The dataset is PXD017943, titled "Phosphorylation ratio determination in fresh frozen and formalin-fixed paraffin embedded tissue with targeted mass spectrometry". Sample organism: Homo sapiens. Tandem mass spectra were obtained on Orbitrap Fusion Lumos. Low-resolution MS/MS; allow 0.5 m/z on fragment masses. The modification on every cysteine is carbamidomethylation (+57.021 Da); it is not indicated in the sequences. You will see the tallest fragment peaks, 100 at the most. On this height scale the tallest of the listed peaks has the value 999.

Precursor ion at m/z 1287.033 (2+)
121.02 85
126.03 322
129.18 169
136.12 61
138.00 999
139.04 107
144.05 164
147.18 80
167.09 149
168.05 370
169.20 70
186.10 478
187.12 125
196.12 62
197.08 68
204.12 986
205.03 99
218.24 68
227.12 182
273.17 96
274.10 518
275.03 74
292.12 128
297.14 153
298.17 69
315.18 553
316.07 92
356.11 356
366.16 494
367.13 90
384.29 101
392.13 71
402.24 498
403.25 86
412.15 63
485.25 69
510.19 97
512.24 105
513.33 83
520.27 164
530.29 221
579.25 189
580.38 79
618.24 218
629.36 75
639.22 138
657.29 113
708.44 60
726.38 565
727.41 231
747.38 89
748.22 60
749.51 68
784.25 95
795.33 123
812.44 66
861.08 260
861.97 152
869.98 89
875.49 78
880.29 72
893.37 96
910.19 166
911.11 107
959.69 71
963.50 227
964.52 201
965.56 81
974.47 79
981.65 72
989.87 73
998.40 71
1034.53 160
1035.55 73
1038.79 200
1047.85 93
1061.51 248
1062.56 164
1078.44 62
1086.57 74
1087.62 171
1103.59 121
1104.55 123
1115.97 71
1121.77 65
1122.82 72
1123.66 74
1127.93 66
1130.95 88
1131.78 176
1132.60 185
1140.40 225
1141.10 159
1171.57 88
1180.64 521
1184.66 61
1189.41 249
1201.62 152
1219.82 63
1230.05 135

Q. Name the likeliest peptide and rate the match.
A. {"ETAPEEPGS[Phospho]PAKS[Phospho]APAS[Phospho]PVQSPAK": "95%"}

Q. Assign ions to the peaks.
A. y(1) 147.18 | y(2) 218.24 | y(3) 315.18 | y(4) 402.24 | y(5) 530.29 | y(7) 726.38 | y(8) 893.37 | y(10) 1061.51 | y(11) 1132.60 | b(6) 657.29 | y(1)-H2O 129.18 | y(3)-H2O 297.14 | y(5)-H2O 512.24 | y(7)-H2O 708.44 | y(10)-H3PO4 963.50 | y(11)-H3PO4 1034.53 | y(12)-H3PO4 1201.62 | y(15)-H3PO4 2+ 749.51 | y(19)-H3PO4 2+ 974.47 | b(5)-H2O 510.19 | b(6)-H2O 639.22 | b(9)-H3PO4 880.29 | a(3) 274.10 | y(4) iso1 403.25 | y(7) iso1 727.41 | y(11)-H3PO4 iso1 1035.55 | y(10) iso1 1062.56